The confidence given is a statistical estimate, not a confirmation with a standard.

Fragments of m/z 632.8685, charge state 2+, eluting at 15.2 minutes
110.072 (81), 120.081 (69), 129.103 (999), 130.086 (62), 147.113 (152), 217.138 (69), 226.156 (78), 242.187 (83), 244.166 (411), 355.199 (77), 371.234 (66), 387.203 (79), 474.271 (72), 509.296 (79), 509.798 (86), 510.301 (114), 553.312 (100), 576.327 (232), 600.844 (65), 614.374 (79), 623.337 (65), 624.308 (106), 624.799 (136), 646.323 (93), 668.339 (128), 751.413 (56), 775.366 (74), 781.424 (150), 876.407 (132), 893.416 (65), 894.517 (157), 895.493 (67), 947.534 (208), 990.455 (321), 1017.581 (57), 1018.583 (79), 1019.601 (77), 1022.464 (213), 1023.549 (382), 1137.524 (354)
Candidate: IKELLDSYRK (confidence 0.50) or IKEILDSYRK (confidence 0.50)
Matched peaks for the leading candidate: 147.113 y1; 553.312 y4; 668.339 y5; 781.424 y6; 894.517 y7; 1023.549 y8; 576.327 y9²⁺; 242.187 b2; 371.234 b3; 129.103 y1-H2O; 130.086 y1-NH3

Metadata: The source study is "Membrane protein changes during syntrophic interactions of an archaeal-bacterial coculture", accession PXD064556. Organisms in this study: Nitratidesulfovibrio vulgaris str. Hildenborough and Methanococcus maripaludis S2. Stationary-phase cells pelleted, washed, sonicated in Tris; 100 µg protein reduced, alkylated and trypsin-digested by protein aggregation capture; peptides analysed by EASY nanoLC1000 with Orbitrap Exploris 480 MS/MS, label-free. Experimental condition: treatment: monoculture; material: whole cells; medium: CCMA medium, anaerobic, 37 °C; time: stationary phase. Digestion: trypsin. Fragmentation was carried out by HCD, with Orbitrap Exploris 480 as the instrument.